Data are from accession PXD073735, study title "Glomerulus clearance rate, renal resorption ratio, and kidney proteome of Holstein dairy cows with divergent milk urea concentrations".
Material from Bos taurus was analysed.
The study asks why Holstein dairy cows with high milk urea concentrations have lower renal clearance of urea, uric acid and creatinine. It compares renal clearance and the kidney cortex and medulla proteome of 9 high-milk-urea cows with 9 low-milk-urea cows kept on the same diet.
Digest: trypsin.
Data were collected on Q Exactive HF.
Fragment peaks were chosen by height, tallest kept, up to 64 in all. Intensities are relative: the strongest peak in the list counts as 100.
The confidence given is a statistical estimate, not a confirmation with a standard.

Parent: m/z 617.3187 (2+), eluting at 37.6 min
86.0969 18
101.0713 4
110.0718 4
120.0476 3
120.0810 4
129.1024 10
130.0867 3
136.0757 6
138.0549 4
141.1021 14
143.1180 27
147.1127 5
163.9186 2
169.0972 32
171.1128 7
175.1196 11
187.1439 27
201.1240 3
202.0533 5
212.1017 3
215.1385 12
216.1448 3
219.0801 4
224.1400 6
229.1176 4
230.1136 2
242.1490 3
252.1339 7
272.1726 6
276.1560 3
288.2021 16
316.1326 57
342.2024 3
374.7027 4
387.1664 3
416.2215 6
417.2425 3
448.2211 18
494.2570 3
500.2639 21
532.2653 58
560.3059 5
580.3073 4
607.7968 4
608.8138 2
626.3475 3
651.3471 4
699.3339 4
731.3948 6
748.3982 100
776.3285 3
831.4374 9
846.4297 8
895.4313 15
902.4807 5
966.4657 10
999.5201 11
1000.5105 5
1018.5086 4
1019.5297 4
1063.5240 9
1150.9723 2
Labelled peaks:
86.0969	imm L/I
136.0757	imm Y
141.1021	int(PA-CO)
143.1180	a2
169.0972	int(PA)
171.1128	b2
175.1196	y1
219.0801	int(AM(ox))
288.2021	y2
316.1326	int(PAM(ox))
374.7027	y6(2+)
387.1664	int(AM(ox)PA)
416.2215	y7-CH4SO(2+)
417.2425	y3
448.2211	y7(2+)
500.2639	y9-CH4SO(2+)
532.2653	y9(2+)
580.3073	y4
651.3471	y5
748.3982	y6
831.4374	y7-CH4SO
895.4313	y7
966.4657	y8
999.5201	y9-CH4SO
1063.5240	y9
Candidate: AVPAM(ox)PAYELR, 99%
Elemental formula: C55H88N14O16S | Precursor mass error: +0.4 ppm | From protein: Malonyl-CoA decarboxylase, mitochondrial (MLYCD, A5PJC5) | Protein positions: 52-62 | Organism: Bos taurus